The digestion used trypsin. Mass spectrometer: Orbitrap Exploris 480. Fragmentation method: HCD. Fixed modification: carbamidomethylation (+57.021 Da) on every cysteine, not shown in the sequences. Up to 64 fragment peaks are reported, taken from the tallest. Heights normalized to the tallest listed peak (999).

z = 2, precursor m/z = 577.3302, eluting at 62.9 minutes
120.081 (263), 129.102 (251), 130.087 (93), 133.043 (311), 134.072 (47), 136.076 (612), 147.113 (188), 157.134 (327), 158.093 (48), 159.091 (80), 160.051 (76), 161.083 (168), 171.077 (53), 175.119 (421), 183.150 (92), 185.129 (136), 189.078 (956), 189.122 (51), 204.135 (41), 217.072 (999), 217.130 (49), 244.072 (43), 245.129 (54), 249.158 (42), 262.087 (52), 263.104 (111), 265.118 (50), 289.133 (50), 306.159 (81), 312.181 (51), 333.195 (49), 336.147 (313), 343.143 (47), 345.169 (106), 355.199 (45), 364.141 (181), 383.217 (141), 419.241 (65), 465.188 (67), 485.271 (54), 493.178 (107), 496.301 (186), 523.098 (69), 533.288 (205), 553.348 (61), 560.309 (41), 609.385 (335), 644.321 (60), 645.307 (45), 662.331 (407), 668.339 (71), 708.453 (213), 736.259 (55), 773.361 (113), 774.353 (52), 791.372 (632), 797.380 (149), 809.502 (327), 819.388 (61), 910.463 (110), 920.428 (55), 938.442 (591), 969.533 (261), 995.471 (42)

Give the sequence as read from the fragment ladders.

At charge 2+, a precursor m/z of 577.3302 gives a neutral mass of 1152.646 Da.

Start at 19.018 (water plus a proton) and follow the y series from the C-terminus:
y1 175.119: +156.101 = R
y2 312.181: +137.062 = H
y3 383.217: +71.036 = A
y4 496.301: +113.084 = L/I
y5 609.385: +113.084 = L/I
y6 708.453: +99.068 = V
y7 809.502: +101.049 = T
y8 969.533: +160.031 = C(+57.02)
End of the y ladder to MH+: 184.12 = a gap (could be A + L/I, in either order)

Result: [184.12]CTVLLAHR, incomplete where a mass is shown. Leu and Ile weigh the same, so both are written L.

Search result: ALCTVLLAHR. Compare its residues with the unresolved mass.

184.12: AL, 184.121 by calculation
The whole peptide comes to 1152.644 Da, against 1152.646 measured.

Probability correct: 99%
Matched peaks:
133.043	Imm-C(cam)
157.134	a2
158.093	y1-NH3
175.119	y1
185.129	b2
312.181	y2
383.217	y3
485.271	y8++
496.301	y4
609.385	y5
708.453	y6
809.502	y7
969.533	y8